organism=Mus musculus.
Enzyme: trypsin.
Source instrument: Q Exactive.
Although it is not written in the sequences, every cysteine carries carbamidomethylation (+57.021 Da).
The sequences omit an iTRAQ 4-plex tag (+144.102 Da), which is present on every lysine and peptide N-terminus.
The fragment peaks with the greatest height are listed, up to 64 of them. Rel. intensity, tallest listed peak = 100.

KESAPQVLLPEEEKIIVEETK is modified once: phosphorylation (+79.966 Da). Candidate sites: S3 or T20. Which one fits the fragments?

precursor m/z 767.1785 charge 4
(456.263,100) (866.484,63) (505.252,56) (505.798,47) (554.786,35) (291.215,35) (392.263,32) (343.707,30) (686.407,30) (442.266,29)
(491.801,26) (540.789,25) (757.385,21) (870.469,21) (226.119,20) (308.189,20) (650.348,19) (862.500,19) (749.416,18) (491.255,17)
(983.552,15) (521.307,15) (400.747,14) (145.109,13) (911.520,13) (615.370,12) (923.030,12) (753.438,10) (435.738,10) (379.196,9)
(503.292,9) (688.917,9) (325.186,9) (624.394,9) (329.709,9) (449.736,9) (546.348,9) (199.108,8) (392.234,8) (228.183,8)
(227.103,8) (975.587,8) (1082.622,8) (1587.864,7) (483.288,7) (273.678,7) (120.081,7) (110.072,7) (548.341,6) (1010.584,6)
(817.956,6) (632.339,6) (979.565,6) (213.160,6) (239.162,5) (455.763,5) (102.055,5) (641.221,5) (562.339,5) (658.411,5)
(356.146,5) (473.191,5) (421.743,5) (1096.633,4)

The site is S3: KES(ph)APQVLLPEEEKIIVEETK. Take b6 2+ at 505.252, b7 2+ at 554.786 and y12 2+ at 866.484: this evidence fits S3 and not T20.

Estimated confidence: very high
Fragment assignments:
102.055 → immonium E
145.109 → intact tag
199.108 → internal-PE-CO
213.160 → internal-VL
226.119 → internal-PQ
227.103 → internal-PE
273.678 → b2 2+
291.215 → y1
308.189 → b3-H3PO4 2+
325.186 → internal-PQV
343.707 → b4-H3PO4 2+
356.146 → internal-PEE
392.234 → b5-H3PO4 2+
392.263 → y2
456.263 → b6-H3PO4 2+
503.292 → y3-H2O
505.252 → b6 2+
505.798 → b7-H3PO4 2+
521.307 → y3
546.348 → b2
554.786 → b7 2+
562.339 → b8-H3PO4 2+
615.370 → b3-H3PO4
624.394 → y8 2+
632.339 → y4-H2O
650.348 → y4
686.407 → y15 3+
688.917 → y9 2+
749.416 → y5
753.438 → y10 2+
757.385 → internal-PEEEK
817.956 → y11 2+
862.500 → y6
866.484 → y12 2+
870.469 → internal-PEEEKI
911.520 → b6-H3PO4
923.030 → y13 2+
975.587 → y7
979.565 → y14 2+
1010.584 → b7-H3PO4